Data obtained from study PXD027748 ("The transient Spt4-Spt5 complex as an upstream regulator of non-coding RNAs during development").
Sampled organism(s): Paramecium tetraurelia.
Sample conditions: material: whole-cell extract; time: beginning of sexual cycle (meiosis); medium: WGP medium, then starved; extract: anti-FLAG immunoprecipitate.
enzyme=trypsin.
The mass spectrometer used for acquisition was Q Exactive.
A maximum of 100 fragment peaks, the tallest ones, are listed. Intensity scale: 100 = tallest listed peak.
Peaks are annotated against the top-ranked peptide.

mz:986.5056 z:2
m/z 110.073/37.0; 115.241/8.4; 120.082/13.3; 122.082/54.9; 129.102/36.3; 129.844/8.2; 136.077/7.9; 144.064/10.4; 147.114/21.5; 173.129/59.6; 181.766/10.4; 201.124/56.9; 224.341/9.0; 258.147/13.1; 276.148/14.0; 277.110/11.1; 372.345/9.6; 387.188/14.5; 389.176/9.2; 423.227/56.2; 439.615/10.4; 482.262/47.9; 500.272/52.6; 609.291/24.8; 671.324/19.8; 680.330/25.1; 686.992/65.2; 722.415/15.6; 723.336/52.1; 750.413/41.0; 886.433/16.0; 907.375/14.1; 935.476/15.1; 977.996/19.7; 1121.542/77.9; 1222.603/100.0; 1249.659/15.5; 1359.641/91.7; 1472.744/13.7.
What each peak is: 147.114 y1 +K, 423.227 y3 +FE, 609.291 y5 +GE, 723.336 y6 +N, 935.476 y8 +LV, 1121.542 y10 +GE, 1222.603 y11 +T, 1359.641 y12 +H, 680.330 y12^2, 1472.744 y13 +I, 886.433 y16^2 +IDA, 201.124 b2 +SI, 500.272 b5 +IDA, 750.413 b7 +IH, 1249.659 b12, 129.102 y1-H2O, 258.147 y2-H2O, 671.324 y12-H2O^2, 482.262 b5-H2O, 173.129 a2, 722.415 a7, 977.996 precursor-NH3^2, 110.073 immonium H, 120.082 immonium F
Candidate sequences:
* SIIDAIHTGELVNGEFEK (99%)
Modified residues: none
Explained intensity: 78%
Bonds covered: 10 of 17
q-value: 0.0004